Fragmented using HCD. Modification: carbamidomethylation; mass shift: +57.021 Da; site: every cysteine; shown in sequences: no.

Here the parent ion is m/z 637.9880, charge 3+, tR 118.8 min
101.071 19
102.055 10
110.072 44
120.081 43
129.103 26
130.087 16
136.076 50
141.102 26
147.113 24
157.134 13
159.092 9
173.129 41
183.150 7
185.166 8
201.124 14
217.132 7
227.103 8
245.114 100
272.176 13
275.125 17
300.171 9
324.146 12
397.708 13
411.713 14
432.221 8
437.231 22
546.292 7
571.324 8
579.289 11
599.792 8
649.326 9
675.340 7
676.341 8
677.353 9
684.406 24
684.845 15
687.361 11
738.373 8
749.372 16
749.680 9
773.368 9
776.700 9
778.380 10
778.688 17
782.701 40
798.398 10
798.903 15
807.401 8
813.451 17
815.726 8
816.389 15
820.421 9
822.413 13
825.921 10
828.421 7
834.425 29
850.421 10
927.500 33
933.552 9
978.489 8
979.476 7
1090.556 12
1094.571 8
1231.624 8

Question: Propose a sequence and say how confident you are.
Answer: IWHHTFYNELRVAPE - near certain, 99%

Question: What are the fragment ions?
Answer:
- immonium E, 102.06
- immonium H, 110.07
- immonium F, 120.08
- immonium Y, 136.08
- immonium W, 159.09
- y2-H2O, 227.10
- y2, 245.11
- a2, 272.18
- internal HH, 275.13
- b2, 300.17
- internal WH, 324.15
- b6 2+, 411.71
- b3, 437.23
- y5, 571.32
- b5, 675.34
- y6, 684.41
- y12 2+, 738.37
- b11 2+, 749.37
- y13-NH3 2+, 798.40
- b12 2+, 798.90
- y7, 813.45
- b6, 822.41
- b13-NH3 2+, 825.92
- b13 2+, 834.43
- y8, 927.50
- y9, 1090.56

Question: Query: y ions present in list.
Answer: y2, y5, y6, y7, y8, y9 and y12.

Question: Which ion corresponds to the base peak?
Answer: m/z 245.114 is y2: the last 2 residues (PE), charge 1+.

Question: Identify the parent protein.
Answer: Actin, cytoplasmic 2 (ACTG1, P63261), residues 85 to 99 (other genes whose proteins hold it: 8).

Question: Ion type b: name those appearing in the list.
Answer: b2, b3, b5, b6, b11, b12 and b13.